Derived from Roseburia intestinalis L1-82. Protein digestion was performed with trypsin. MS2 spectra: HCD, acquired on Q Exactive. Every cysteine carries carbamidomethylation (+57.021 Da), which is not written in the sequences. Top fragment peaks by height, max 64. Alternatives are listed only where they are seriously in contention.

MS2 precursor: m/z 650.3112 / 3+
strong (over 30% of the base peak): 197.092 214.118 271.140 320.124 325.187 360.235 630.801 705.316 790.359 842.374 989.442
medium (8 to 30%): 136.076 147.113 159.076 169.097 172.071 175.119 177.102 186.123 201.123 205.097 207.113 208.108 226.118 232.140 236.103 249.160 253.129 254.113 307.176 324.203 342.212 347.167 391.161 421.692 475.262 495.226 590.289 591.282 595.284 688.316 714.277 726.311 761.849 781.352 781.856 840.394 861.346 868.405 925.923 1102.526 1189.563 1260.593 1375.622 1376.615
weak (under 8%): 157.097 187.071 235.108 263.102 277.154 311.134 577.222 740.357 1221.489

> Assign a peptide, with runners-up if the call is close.
1. VNGVGFDASLFHDDDGRK 0.99

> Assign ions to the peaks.
y1	147.113
y3	360.235
y4	475.262
y5	590.289
y6	705.316
y7	842.374
y7 2+	421.692
y8	989.442
y8 2+	495.226
y9	1102.526
y10	1189.563
y10 2+	595.284
y11	1260.593
y11 2+	630.801
y12	1375.622
y12 2+	688.316
y13 2+	761.849
y14 2+	790.359
y16 2+	868.405
b2	214.118
b3	271.140
y14-H2O 2+	781.352
b2-NH3	197.092
b3-H2O	253.129
b3-NH3	254.113
a2	186.123
int. GV	157.097
int. AS	159.076
int. NG	172.071
int. GF-CO	177.102
int. DA	187.071
int. SL	201.123
int. GF	205.097
int. FD-CO	235.108
int. FD	263.102
int. GFD	320.124
int. GFDA	391.161
y14-H2O 2+ 13C	781.856
y12 13C	1376.615

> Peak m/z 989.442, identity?
The ion observed at m/z 989.442 is y8. It represents the last 8 residues (FHDDDGRK), charge 1+.